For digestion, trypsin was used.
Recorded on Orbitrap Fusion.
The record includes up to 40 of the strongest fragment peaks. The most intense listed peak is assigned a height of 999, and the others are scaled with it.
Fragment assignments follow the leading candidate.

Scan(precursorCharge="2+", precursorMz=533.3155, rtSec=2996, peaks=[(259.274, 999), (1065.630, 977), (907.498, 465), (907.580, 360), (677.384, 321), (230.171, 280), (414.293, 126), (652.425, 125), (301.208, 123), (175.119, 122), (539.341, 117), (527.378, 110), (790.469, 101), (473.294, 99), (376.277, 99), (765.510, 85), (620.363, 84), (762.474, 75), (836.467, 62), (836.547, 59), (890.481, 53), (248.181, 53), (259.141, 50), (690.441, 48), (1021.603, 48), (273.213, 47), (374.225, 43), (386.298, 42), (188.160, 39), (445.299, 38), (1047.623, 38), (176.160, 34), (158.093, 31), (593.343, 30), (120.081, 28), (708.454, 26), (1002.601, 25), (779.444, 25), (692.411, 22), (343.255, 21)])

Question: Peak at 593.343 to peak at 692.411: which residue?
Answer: Gap: 99.068 | Match: valine (V) | Residue mass: 99.068

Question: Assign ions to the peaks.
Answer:
175.119  y1 +R
593.343  y5
692.411  y6 +V
779.444  y7 +S
374.225  b2 +(tmt)-GS
473.294  b3 +V
620.363  b4 +F
677.384  b5 +G
790.469  b6 +L
158.093  y1-NH3
259.141  y2-NH3
445.299  a3
762.474  a6
1065.630  precursor
120.081  immonium F
230.171  intact tag

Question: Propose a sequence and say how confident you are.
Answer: (tmt)-GSVFGLTR
P(correct): 99%
Lower-ranked matches: n/a

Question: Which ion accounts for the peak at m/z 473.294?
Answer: m/z: 473.294 | Ion: b3 | Description: the first 3 residues (GSV), charge 1+